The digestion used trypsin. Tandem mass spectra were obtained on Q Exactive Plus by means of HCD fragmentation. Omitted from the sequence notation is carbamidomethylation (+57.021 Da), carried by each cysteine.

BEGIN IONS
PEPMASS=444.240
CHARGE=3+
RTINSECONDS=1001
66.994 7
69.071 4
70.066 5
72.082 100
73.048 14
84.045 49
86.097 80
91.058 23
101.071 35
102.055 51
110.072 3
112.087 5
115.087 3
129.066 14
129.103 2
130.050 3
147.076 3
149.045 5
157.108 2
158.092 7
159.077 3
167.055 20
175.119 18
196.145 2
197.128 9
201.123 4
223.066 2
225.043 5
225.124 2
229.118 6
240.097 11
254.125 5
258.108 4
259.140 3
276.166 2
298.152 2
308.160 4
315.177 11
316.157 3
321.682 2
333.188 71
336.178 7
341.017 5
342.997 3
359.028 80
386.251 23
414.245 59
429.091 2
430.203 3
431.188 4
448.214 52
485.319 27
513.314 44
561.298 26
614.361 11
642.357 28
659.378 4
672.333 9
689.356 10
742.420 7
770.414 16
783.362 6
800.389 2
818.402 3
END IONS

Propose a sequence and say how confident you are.
  RTGVVEQIDGTR, probability 99%

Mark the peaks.
175.119 y1
276.166 y2
333.188 y3
448.214 y4
561.298 y5
689.356 y6
818.402 y7
315.177 b3
158.092 b3++
414.245 b4
513.314 b5
642.357 b6
321.682 b6++
770.414 b7
157.108 y1-H2O
259.140 y2-NH3
430.203 y4-H2O
431.188 y4-NH3
672.333 y6-NH3
336.178 y6-H2O++
800.389 y7-H2O
298.152 b3-NH3
386.251 a4
485.319 a5
614.361 a6
742.420 a7
159.077 int. TG
201.123 int. VE-CO
229.118 int. VE
240.097 int. EQ-H2O
258.108 int. EQ
72.082 imm. V
84.045 imm. E-H2O
86.097 imm. L/I
101.071 imm. Q
102.055 imm. E
112.087 imm. R-NH3

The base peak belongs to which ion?
The peak at m/z 72.082 is imm. V: the immonium ion of valine.

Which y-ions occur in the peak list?
y1, y2, y3, y4, y5, y6 and y7.

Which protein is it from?
DNA-directed RNA polymerase subunit beta (rpoB, B8GZW7), residues 727 to 738.

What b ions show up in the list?
b3, b4, b5, b6 and b7.